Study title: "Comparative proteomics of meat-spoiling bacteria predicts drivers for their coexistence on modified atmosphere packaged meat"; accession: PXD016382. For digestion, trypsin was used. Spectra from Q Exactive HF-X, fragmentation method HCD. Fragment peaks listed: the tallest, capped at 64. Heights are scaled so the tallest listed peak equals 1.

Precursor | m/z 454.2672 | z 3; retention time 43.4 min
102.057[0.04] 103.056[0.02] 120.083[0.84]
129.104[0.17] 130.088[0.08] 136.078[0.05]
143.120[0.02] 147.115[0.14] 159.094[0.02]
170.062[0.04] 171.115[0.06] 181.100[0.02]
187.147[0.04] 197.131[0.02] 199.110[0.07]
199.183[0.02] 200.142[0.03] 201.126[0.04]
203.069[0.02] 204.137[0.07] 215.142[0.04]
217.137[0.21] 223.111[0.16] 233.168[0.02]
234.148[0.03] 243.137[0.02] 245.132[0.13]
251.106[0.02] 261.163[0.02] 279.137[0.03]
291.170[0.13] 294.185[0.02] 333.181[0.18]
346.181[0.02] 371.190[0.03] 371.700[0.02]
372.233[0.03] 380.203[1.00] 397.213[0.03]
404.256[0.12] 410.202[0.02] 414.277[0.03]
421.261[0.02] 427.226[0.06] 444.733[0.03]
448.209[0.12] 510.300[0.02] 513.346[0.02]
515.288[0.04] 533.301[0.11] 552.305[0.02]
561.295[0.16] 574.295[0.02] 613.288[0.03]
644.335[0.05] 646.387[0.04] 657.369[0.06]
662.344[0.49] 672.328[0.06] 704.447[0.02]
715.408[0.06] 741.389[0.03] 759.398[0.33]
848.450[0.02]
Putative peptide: AKLTVSDLELSGK [99%]
Modified residues: none
Formula: C59H105N15O21
Monoisotopic mass: 1359.7609 Da
Backbone bonds with an ion: 9 of 12
Precursor neutral mass: 1359.780 Da
Matched peaks:
102.057[0.04](Imm-E) 103.056[0.02](n/a) 120.083[0.84](n/a)
129.104[0.17](y1-H2O) 130.088[0.08](y1-NH3) 136.078[0.05](n/a)
143.120[0.02](n/a) 147.115[0.14](y1) 159.094[0.02](n/a)
170.062[0.04](n/a) 171.115[0.06](n/a) 181.100[0.02](n/a)
187.147[0.04](n/a) 197.131[0.02](n/a) 199.110[0.07](n/a)
199.183[0.02](n/a) 200.142[0.03](b2) 201.126[0.04](n/a)
203.069[0.02](n/a) 204.137[0.07](y2) 215.142[0.04](n/a)
217.137[0.21](n/a) 223.111[0.16](n/a) 233.168[0.02](n/a)
234.148[0.03](n/a) 243.137[0.02](n/a) 245.132[0.13](n/a)
251.106[0.02](n/a) 261.163[0.02](n/a) 279.137[0.03](n/a)
291.170[0.13](y3) 294.185[0.02](n/a) 333.181[0.18](n/a)
346.181[0.02](n/a) 371.190[0.03](n/a) 371.700[0.02](n/a)
372.233[0.03](n/a) 380.203[1.00](n/a) 397.213[0.03](n/a)
404.256[0.12](y4) 410.202[0.02](n/a) 414.277[0.03](b4)
421.261[0.02](n/a) 427.226[0.06](n/a) 444.733[0.03](n/a)
448.209[0.12](n/a) 510.300[0.02](n/a) 513.346[0.02](b5)
515.288[0.04](y5-H2O) 533.301[0.11](y5) 552.305[0.02](n/a)
561.295[0.16](n/a) 574.295[0.02](n/a) 613.288[0.03](n/a)
644.335[0.05](n/a) 646.387[0.04](y6) 657.369[0.06](n/a)
662.344[0.49](n/a) 672.328[0.06](n/a) 704.447[0.02](n/a)
715.408[0.06](b7) 741.389[0.03](n/a) 759.398[0.33](n/a)
848.450[0.02](y8)